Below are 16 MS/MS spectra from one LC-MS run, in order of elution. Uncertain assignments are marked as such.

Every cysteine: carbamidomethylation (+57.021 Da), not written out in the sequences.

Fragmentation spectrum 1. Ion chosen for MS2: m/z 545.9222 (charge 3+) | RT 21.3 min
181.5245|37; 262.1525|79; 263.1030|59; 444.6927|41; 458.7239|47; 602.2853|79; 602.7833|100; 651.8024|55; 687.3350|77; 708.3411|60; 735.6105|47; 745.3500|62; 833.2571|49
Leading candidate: FDAVATDHAPHPDSR
How sure: high
Formula: C70H102N22O24 | Calculated monoisotopic mass: 1634.7437 Da | Precursor error: +0.6 ppm | Species: Ferrimicrobium acidiphilum
Ion assignments: 262.1525 is y_2; 263.1030 is b_2; 458.7239 is y_8^2+; 602.2853 is y_11^2+; 602.7833 is y_11^2+ M+1; 651.8024 is y_12^2+; 687.3350 is y_13^2+; 708.3411 is y_6

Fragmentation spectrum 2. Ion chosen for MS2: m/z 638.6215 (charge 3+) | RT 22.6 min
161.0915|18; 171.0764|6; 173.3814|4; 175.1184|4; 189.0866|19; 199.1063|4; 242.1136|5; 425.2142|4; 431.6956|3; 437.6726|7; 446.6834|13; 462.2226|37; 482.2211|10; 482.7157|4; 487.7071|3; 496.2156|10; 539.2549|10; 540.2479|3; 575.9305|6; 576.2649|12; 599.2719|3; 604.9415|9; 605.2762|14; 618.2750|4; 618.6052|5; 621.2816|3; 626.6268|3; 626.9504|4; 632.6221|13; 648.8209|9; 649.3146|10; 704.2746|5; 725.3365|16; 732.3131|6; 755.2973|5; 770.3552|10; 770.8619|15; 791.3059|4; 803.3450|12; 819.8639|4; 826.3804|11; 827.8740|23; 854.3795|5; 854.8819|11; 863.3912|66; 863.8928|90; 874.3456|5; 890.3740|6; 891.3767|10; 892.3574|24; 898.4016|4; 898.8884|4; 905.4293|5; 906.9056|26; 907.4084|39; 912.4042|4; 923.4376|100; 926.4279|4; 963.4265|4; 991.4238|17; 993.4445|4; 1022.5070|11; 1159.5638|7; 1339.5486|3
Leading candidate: TSADNQ(deam)HHVPTWNYSR
How sure: low
Next best: TSADN(deam)QHHVPTWNYSR (low)
Same sequence; the site is what is uncertain.
Species: Ferrimicrobium acidiphilum
Ion assignments (first sequence): 161.0915 is a_2; 171.0764 is b_2-H2O; 175.1184 is y_1; 189.0866 is b_2; 199.1063 is PT internal; 242.1136 is b_3-H2O; 425.2142 is y_3; 437.6726 is b_8-H2O^2+; 446.6834 is b_8^2+; 462.2226 is y_7^2+; 487.7071 is b_9-NH3^2+; 496.2156 is b_9^2+; 539.2549 is y_4; 575.9305 is y_14^3+; 576.2649 is y_14^3+ M+1; 604.9415 is y_15^3+; 605.2762 is y_15^3+ M+1; 632.6221 is prec-H2O^3+; 648.8209 is y_10^2+; 725.3365 is y_5; 755.2973 is b_7; 770.3552 is y_12^2+; 770.8619 is y_12^2+ M+1; 826.3804 is y_6; 827.8740 is y_13^2+; 854.3795 is y_14-H2O^2+; 854.8819 is y_14-NH3^2+; 863.3912 is y_14^2+; 863.8928 is y_14^2+ M+1; 874.3456 is b_8-H2O; 892.3574 is b_8; 898.4016 is y_15-NH3^2+; 905.4293 is y_7-H2O; 906.9056 is y_15^2+; 907.4084 is y_15^2+ M+1; 923.4376 is y_7; 963.4265 is a_9; 991.4238 is b_9; 1022.5070 is y_8; 1159.5638 is y_9

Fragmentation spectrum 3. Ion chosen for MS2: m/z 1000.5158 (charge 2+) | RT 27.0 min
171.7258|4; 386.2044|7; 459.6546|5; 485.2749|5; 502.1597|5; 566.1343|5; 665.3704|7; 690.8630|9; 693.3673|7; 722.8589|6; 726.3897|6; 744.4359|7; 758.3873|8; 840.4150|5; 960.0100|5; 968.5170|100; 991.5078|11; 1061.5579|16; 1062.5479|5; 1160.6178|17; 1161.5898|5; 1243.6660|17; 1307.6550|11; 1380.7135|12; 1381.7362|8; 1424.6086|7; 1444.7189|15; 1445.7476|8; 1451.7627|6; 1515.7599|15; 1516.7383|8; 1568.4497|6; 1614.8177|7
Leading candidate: SANLVAHM(ox)VSTQ(deam)GAAGSIIR
How sure: high
Formula: C83H142N26O29S | Calculated monoisotopic mass: 1999.0157 Da | Precursor error: +0.7 ppm | Species: Ferrimicrobium acidiphilum
Ion assignments: 386.2044 is b_4; 485.2749 is b_5; 665.3704 is a_7; 690.8630 is y_14-CH4SO^2+; 693.3673 is b_7; 722.8589 is y_14^2+; 744.4359 is y_8; 758.3873 is y_15^2+; 840.4150 is b_8; 968.5170 is prec-CH4SO^2+; 991.5078 is prec-H2O^2+; 1061.5579 is y_11; 1160.6178 is y_12; 1243.6660 is y_13-CH4SO; 1307.6550 is y_13; 1380.7135 is y_14-CH4SO; 1444.7189 is y_14; 1451.7627 is y_15-CH4SO; 1515.7599 is y_15; 1614.8177 is y_16

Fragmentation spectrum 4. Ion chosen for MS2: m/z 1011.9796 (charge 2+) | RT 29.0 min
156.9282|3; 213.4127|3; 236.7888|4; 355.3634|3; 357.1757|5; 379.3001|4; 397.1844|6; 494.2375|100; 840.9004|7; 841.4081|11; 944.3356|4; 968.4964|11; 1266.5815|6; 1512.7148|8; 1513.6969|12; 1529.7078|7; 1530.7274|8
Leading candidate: VENPAGTNGQSEVFVPPSGH
How sure: high
Formula: C87H131N25O31 | Calculated monoisotopic mass: 2021.9443 Da | Precursor error: +0.2 ppm | Species: Ferrimicrobium acidiphilum
Ion assignments: 397.1844 is y_4; 494.2375 is y_5; 840.9004 is y_17^2+; 841.4081 is y_17^2+ M+1; 968.4964 is y_9; 1266.5815 is b_13-NH3; 1512.7148 is y_15; 1529.7078 is b_15

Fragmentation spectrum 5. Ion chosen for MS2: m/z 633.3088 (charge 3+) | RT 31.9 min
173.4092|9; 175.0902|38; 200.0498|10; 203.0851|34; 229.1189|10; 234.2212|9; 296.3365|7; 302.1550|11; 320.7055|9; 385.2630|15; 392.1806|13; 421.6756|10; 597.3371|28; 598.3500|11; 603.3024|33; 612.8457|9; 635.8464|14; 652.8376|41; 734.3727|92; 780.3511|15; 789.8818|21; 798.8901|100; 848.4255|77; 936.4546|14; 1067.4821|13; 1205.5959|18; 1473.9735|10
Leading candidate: AMVEYVQ(deam)QVDHPDLPR
How sure: low
Next best: AMVEYVQQ(deam)VDHPDLPR (very low)
Same sequence; the site is what is uncertain.
Species: Ferrimicrobium acidiphilum
Ion assignments (first sequence): 175.0902 is a_2; 203.0851 is b_2; 229.1189 is VE internal; 302.1550 is b_3; 392.1806 is VEY internal; 597.3371 is y_5; 603.3024 is y_10^2+; 652.8376 is y_11^2+; 734.3727 is y_12^2+; 789.8818 is y_13-H2O^2+; 798.8901 is y_13^2+; 848.4255 is y_14^2+; 1205.5959 is y_10

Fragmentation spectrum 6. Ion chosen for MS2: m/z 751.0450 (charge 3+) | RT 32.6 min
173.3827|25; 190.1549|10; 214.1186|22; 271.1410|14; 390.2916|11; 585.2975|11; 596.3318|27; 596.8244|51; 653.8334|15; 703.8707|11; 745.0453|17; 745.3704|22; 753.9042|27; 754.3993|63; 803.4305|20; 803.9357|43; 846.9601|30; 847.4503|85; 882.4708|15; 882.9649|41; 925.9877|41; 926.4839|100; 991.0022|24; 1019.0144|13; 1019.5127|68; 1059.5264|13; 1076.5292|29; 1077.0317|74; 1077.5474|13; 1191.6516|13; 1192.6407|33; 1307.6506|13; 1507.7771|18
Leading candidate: VNGESASVTVDPAHEIVQ(deam)IQ(deam)R
How sure: high
Formula: C95H155N27O36 | Calculated monoisotopic mass: 2250.1128 Da | Precursor error: +0.2 ppm | Species: Ferrimicrobium acidiphilum
Ion assignments: 214.1186 is b_2; 271.1410 is b_3; 596.8244 is y_10^2+; 703.8707 is y_12^2+; 745.0453 is prec-H2O^3+; 745.3704 is prec-NH3^3+; 754.3993 is y_13^2+; 803.9357 is y_14^2+; 847.4503 is y_15^2+; 882.9649 is y_16^2+; 926.4839 is y_17^2+; 991.0022 is y_18^2+; 1019.5127 is y_19^2+; 1076.5292 is y_20^2+; 1192.6407 is y_10; 1307.6506 is y_11; 1507.7771 is y_13

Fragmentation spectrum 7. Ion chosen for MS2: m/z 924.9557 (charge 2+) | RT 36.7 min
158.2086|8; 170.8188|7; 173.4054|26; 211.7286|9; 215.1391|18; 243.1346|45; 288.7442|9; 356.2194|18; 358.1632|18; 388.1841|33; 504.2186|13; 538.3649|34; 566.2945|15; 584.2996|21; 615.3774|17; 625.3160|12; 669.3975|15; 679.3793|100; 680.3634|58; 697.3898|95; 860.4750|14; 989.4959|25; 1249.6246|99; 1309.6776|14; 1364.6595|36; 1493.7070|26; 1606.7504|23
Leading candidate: IELEDPYENMGAQLVK
How sure: high
Formula: C81H129N19O28S | Calculated monoisotopic mass: 1847.8975 Da | Precursor error: -0.4 ppm | Species: Ferrimicrobium acidiphilum
Ion assignments: 215.1391 is a_2; 243.1346 is b_2; 356.2194 is b_3; 358.1632 is LED internal; 615.3774 is y_6; 625.3160 is y_11^2+; 860.4750 is y_8; 989.4959 is y_9; 1249.6246 is y_11; 1364.6595 is y_12; 1493.7070 is y_13; 1606.7504 is y_14

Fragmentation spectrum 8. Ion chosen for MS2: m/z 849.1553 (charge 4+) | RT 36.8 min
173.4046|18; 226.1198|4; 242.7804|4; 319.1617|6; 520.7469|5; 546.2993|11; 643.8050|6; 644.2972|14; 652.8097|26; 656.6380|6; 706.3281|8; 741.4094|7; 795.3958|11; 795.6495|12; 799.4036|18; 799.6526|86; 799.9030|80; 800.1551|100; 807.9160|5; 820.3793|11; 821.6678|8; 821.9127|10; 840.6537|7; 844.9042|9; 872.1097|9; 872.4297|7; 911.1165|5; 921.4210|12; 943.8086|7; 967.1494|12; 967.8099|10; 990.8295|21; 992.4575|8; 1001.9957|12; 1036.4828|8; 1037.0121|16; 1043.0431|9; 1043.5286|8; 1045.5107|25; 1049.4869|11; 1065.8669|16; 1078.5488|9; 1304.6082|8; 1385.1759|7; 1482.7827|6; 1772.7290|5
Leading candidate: NLLTSHGFKLVN(deam)GVMTCESPGTGATNCGAGVSR
How sure: moderate
Next best: N(deam)LLTSHGFKLVNGVMTCESPGTGATNCGAGVSR (very low)
Same sequence; the site is what is uncertain.
Species: Ferrimicrobium acidiphilum
Ion assignments (first sequence): 546.2993 is y_6; 643.8050 is y_14-H2O^2+; 644.2972 is y_14-NH3^2+; 652.8097 is y_14^2+; 706.3281 is y_7; 741.4094 is b_14^2+; 820.3793 is y_8; 844.9042 is prec-NH3^4+; 921.4210 is y_9; 992.4575 is y_10; 1001.9957 is b_18^2+; 1036.4828 is b_19-H2O^2+; 1037.0121 is b_19-NH3^2+; 1045.5107 is b_19^2+; 1049.4869 is y_11; 1304.6082 is y_14

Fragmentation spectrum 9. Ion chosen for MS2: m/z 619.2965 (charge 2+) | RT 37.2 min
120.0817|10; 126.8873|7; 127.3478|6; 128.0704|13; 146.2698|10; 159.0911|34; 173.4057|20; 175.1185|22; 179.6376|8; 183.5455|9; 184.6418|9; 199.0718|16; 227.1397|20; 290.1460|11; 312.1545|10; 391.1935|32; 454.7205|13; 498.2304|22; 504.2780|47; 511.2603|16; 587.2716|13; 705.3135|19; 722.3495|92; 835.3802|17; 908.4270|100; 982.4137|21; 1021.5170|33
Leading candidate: ESLWW(diox)LTDR
How sure: high
Formula: C56H80N14O18 | Calculated monoisotopic mass: 1236.5775 Da | Precursor error: +0.8 ppm | Species: Ferrimicrobium acidiphilum
Ion assignments: 159.0911 is Imm-W; 175.1185 is y_1; 199.0718 is b_2-H2O; 290.1460 is y_2; 312.1545 is b_3-H2O; 391.1935 is y_3; 454.7205 is y_6^2+; 498.2304 is b_4-H2O; 504.2780 is y_4; 511.2603 is y_7^2+; 705.3135 is y_5-NH3; 722.3495 is y_5; 908.4270 is y_6; 1021.5170 is y_7

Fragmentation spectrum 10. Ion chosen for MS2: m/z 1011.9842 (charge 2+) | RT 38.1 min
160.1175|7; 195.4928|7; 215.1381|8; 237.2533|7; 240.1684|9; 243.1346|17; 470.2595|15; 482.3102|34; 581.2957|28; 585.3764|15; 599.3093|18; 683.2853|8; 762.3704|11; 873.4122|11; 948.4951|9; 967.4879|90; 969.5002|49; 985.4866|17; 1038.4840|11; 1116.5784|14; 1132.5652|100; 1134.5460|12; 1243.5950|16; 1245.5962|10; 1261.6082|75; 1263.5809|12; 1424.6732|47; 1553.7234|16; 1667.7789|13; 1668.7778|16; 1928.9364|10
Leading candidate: ELLNEYEFP(ox)GDDTPIVR
How sure: moderate
Ion assignments: 215.1381 is a_2; 243.1346 is b_2; 470.2595 is b_4; 581.2957 is b_5-H2O; 585.3764 is y_5; 599.3093 is b_5; 762.3704 is b_6; 873.4122 is b_7-H2O; 967.4879 is y_9-H2O; 985.4866 is y_9; 1038.4840 is b_8; 1132.5652 is y_10; 1243.5950 is y_11-H2O; 1261.6082 is y_11; 1424.6732 is y_12; 1553.7234 is y_13; 1667.7789 is y_14; 1668.7778 is y_14 M+1

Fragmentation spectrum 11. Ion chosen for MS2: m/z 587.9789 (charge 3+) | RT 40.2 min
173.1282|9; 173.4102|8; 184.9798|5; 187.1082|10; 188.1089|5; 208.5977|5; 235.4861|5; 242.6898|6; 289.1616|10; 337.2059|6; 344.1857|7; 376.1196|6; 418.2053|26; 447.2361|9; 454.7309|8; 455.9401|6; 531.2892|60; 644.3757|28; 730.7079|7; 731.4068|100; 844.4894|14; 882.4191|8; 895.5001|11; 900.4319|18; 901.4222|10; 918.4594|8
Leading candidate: VSTATLN(deam)ETISIIQ(deam)NR
How sure: moderate
Next best: VSTATLN(deam)ETISIIQN(deam)R (very low)
Same sequence; the site is what is uncertain.
Ion assignments (first sequence): 187.1082 is b_2; 289.1616 is y_2; 418.2053 is y_3; 531.2892 is y_4; 644.3757 is y_5; 731.4068 is y_6; 844.4894 is y_7; 900.4319 is b_9-H2O; 901.4222 is b_9-NH3

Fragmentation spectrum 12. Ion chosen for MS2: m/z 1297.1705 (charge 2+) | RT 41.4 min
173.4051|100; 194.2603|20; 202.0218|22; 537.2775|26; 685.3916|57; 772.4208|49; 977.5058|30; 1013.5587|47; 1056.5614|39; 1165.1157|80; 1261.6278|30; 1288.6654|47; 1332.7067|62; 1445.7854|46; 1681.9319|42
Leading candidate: TYPYGSTAAHVLGYVGAISPQ(deam)QLAK
How sure: low
Next best: TYPYGSTAAHVLGYVGAISPQQ(deam)LAK (low)
Same sequence; the site is what is uncertain.
Species: Ferrimicrobium acidiphilum
Ion assignments (first sequence): 685.3916 is y_6; 772.4208 is y_7; 1013.5587 is y_10; 1165.1157 is y_23^2+; 1261.6278 is b_12; 1288.6654 is prec-NH3^2+; 1332.7067 is y_13; 1445.7854 is y_14; 1681.9319 is y_16

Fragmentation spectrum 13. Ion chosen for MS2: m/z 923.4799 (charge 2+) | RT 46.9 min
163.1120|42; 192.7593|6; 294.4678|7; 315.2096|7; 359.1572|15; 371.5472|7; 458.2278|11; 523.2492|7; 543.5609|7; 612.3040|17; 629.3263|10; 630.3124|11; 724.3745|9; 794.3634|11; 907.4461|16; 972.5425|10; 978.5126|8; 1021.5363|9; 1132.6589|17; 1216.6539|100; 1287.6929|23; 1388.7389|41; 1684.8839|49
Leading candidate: TAADVTAPVLLAAW(diox)AMGR
How sure: very low
Next best: TAADVTAPVLLAAWAM(diox)GR (very low)
Same sequence; the site is what is uncertain.
Ion assignments (first sequence): 359.1572 is b_4; 458.2278 is b_5; 612.3040 is b_7-H2O; 630.3124 is b_7; 794.3634 is y_7; 907.4461 is y_8; 1216.6539 is y_11; 1287.6929 is y_12; 1388.7389 is y_13

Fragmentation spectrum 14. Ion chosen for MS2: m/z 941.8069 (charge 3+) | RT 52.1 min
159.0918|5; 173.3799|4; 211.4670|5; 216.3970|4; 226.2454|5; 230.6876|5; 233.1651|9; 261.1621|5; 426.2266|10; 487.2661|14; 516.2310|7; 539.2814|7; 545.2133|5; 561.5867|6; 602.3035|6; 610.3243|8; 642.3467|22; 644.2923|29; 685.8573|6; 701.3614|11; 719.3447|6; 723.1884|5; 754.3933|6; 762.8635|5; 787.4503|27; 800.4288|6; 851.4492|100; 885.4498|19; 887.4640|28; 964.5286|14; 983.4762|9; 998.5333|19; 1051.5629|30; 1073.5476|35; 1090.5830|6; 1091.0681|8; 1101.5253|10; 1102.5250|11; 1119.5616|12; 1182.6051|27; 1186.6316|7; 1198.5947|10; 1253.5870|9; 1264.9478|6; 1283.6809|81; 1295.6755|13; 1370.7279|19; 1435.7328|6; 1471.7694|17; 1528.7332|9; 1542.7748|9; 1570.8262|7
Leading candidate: VDTEAQPELAQAFQIMSIPTLM(ox)AFR
How sure: low
Ion assignments: 426.2266 is y_7^2+; 516.2310 is b_5; 539.2814 is PELAQ internal; 610.3243 is PELAQA internal; 644.2923 is b_6; 754.3933 is y_6; 787.4503 is y_7-CH4SO; 851.4492 is y_7; 885.4498 is y_15^2+; 964.5286 is y_8; 983.4762 is b_9; 1051.5629 is y_9; 1090.5830 is y_19^2+; 1182.6051 is y_10; 1253.5870 is b_12; 1295.6755 is y_11; 1528.7332 is b_14; 1570.8262 is y_13

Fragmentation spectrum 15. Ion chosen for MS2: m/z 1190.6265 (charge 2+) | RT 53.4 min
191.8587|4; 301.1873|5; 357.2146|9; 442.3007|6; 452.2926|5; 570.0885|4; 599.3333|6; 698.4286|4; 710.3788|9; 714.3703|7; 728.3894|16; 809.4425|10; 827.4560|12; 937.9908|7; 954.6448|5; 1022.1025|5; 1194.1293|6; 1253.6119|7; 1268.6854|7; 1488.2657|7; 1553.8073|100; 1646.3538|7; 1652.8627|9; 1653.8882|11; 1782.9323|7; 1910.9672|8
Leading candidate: TAALLEQ(deam)VPGMTTAFFSILSPGK
How sure: high
Formula: C109H174N24O33S | Calculated monoisotopic mass: 2379.2396 Da | Precursor error: -0.5 ppm | Species: Ferrimicrobium acidiphilum
Ion assignments: 301.1873 is y_3; 357.2146 is b_4; 452.2926 is b_5-H2O; 599.3333 is b_6; 710.3788 is b_7-H2O; 728.3894 is b_7; 809.4425 is b_8-H2O; 827.4560 is b_8; 1268.6854 is y_12; 1553.8073 is y_15; 1652.8627 is y_16; 1910.9672 is y_18

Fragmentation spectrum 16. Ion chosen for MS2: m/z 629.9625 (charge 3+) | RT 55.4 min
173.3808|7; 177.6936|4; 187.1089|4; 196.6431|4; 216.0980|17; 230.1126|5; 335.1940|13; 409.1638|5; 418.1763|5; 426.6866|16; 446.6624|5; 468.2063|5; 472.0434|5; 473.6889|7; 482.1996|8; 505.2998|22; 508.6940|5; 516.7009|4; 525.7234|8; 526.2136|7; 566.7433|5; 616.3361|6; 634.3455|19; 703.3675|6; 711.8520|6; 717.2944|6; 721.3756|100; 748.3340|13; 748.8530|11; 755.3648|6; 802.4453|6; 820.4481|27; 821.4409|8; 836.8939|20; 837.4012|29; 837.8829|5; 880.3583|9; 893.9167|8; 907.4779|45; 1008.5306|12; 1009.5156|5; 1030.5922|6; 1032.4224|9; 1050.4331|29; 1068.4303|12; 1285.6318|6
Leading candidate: TNYSHNYTSVSEGLTSK
How sure: very high
Formula: C80H122N22O31 | Calculated monoisotopic mass: 1886.8646 Da | Precursor error: +0.5 ppm | Species: Ferrimicrobium acidiphilum
Ion assignments: 187.1089 is SV internal; 216.0980 is b_2; 335.1940 is y_3; 482.1996 is b_8-H2O^2+; 505.2998 is y_5; 525.7234 is b_9-H2O^2+; 526.2136 is b_9-NH3^2+; 616.3361 is y_6-H2O; 634.3455 is y_6; 703.3675 is y_7-H2O; 711.8520 is y_13^2+; 717.2944 is b_6; 721.3756 is y_7; 755.3648 is y_14^2+; 802.4453 is y_8-H2O; 820.4481 is y_8; 836.8939 is y_15^2+; 837.4012 is y_15^2+ M+1; 880.3583 is b_7; 893.9167 is y_16^2+; 907.4779 is y_9; 1008.5306 is y_10; 1050.4331 is b_9-H2O; 1068.4303 is b_9; 1285.6318 is y_12

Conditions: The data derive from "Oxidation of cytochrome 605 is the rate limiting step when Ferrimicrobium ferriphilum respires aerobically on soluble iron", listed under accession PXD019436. organism=Ferrimicrobium acidiphilum DSM 19497. The sample: strain: DSM 19497; material: cells. The enzyme used for digestion was trypsin. Recorded with HCD fragmentation (instrument: Orbitrap Fusion).